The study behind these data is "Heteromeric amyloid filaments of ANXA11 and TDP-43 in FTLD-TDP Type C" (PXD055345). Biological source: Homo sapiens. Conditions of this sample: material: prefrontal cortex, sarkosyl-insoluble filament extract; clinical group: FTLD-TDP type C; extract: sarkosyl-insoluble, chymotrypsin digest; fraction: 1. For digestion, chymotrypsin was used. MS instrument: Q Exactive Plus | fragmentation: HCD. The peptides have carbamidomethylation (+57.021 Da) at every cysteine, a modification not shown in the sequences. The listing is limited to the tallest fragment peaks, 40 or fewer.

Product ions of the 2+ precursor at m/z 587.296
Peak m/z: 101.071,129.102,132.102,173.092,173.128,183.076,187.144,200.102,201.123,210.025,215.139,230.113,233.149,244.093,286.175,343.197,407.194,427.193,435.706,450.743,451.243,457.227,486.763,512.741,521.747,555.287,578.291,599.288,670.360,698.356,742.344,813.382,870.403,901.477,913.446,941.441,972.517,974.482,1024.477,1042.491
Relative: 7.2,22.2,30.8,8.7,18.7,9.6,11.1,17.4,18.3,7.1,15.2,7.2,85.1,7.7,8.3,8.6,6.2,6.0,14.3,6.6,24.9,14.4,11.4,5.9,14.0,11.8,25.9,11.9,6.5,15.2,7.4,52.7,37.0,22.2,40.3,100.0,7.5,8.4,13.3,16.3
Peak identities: y1 at 132.102, y2 at 233.149, y9 at 974.482, b2 at 200.102, b5 at 599.288, b6 at 698.356, b7 at 813.382, b7(2+) at 407.194, b8 at 870.403, b8(2+) at 435.706, b9 at 941.441, b10 at 1042.491, b10(2+) at 521.747, y2-H2O at 215.139, y3-H2O at 286.175, y4-H2O at 343.197, b2-NH3 at 183.076, b8-NH3(2+) at 427.193, b10-H2O at 1024.477, b10-H2O(2+) at 512.741, a6 at 670.360, a9 at 913.446, prec-H2O(2+) at 578.291, internal AT at 173.092, internal GAT at 230.113, internal DGA at 244.093, immonium Q at 101.071
Peptide candidates: {"AQQRDVDGATL": "very high"}
Chemical formula: C47H80N16O19 | Calculated monoisotopic mass: 1172.5786 Da | Matched intensity: 76% | Bond coverage: 7 of 10 | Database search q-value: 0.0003 | Protein: Alpha-internexin (INA, Q16352) | Residues whose order the peaks leave open: A1-Q2, Q3-D5